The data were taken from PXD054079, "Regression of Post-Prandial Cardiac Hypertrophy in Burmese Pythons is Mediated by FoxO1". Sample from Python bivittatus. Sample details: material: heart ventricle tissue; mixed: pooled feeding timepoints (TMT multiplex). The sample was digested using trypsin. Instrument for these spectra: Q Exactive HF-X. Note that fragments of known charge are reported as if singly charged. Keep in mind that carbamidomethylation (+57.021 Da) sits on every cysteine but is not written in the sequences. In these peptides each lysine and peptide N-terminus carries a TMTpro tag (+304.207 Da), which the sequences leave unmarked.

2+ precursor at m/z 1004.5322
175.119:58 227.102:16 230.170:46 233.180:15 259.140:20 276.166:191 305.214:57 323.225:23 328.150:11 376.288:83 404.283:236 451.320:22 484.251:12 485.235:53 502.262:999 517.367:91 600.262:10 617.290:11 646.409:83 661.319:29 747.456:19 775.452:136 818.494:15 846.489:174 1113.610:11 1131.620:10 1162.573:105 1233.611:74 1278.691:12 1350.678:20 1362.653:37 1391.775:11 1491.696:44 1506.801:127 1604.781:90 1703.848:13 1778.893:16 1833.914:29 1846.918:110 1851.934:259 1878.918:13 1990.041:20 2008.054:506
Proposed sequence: VIEEAPSTFLDPETR
Estimated confidence: 99%
Molecular formula: C83[13C]7H143N19[15N]2O30
Theoretical neutral mass: 2007.0485 Da
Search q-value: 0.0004
Protein match: Propionyl-CoA carboxylase alpha chain, mitochondrial-like (LOC103048540, A0A9F2R0H1)
Location: 318-332
Organism: Python bivittatus
Observed mass: 2007.050 Da
Labelled peaks: 175.119 [y1] | 227.102 [internal PE] | 259.140 [y2-NH3] | 276.166 [y2] | 305.214 [whole tag] | 328.150 [internal PET] | 376.288 [a1] | 404.283 [b1] | 484.251 [y4-H2O] | 485.235 [y4-NH3] | 502.262 [y4] | 517.367 [b2] | 600.262 [y5-NH3] | 617.290 [y5] | 646.409 [b3] | 661.319 [internal PSTFLD] | 747.456 [a4] | 775.452 [b4] | 818.494 [a5] | 846.489 [b5] | 1113.610 [b8-H2O] | 1131.620 [b8] | 1162.573 [y10] | 1233.611 [y11] | 1278.691 [b9] | 1362.653 [y12] | 1391.775 [b10] | 1491.696 [y13] | 1506.801 [b11] | 1604.781 [y14] | 2008.054 [precursor]